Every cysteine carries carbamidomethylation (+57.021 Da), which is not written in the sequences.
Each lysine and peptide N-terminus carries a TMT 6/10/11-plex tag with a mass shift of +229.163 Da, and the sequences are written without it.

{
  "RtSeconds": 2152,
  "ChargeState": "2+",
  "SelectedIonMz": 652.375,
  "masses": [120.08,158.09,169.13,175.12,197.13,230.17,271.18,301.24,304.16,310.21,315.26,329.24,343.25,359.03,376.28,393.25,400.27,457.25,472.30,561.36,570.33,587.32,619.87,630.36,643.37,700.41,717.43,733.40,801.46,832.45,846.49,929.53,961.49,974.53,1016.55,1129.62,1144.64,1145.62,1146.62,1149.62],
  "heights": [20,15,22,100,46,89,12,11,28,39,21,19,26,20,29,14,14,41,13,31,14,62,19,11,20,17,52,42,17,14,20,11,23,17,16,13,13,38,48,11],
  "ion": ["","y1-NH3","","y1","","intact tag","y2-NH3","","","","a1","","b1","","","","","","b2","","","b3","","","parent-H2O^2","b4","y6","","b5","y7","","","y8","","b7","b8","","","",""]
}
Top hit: IEDLTSQIR (very high)
Theoretical neutral mass: 1302.7346 Da; Intensity explained: 47%; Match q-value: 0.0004; From protein: Outer membrane homotrimeric porin (DQK91_00960, A0A6P1ZL49); Organism: Oceanidesulfovibrio marinus; Peptide ends: one end was not made by the enzyme; Stretches of unproven order: S6-Q7

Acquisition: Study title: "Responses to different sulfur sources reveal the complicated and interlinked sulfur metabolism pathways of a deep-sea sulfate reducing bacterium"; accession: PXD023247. Taxon: Oceanidesulfovibrio marinus. The proteins underwent trypsin digestion. Note that the data were acquired on Q Exactive Plus with HCD fragmentation.